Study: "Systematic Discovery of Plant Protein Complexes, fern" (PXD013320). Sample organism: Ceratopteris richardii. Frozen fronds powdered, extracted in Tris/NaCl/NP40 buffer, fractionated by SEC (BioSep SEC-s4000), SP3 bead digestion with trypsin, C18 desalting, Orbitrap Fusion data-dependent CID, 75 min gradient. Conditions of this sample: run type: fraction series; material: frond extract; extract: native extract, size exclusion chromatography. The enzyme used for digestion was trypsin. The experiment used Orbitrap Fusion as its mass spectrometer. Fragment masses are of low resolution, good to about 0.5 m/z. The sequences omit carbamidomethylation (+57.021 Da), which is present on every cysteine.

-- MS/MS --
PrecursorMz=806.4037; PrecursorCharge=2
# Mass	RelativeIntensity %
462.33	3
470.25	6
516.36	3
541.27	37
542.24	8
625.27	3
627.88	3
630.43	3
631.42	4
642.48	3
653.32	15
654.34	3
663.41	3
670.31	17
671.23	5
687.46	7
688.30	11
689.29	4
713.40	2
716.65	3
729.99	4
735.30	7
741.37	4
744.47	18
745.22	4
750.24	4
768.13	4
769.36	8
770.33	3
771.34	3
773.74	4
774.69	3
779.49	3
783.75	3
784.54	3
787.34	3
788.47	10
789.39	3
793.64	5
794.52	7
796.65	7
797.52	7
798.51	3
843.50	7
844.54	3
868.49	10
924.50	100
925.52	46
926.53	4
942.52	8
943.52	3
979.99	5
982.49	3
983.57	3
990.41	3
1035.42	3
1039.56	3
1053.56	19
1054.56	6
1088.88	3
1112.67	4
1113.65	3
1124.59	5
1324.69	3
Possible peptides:
1. EPFNAEPPVDELVR (confidence 0.85)
Mods: none | Formula: C72H110N18O24 | Mass error: -0.7 ppm | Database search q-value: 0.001 | Protein match: Sulfite oxidase (KP509_32G069200, A0A8T2QUE8) | Location: 26-39 | Protein's organism: Ceratopteris richardii | Neutral mass: 1610.793 Da
Fragment annotation:
ion	m/z
y4	516.36
y5	631.42
y8	924.50
y9	1053.56
y10	1124.59
b6	688.30
y6-NH3	713.40
b4-H2O	470.25
b5-H2O	541.27
b6-H2O	670.31
b6 iso1	689.29
y8 iso1	925.52
y9 iso1	1054.56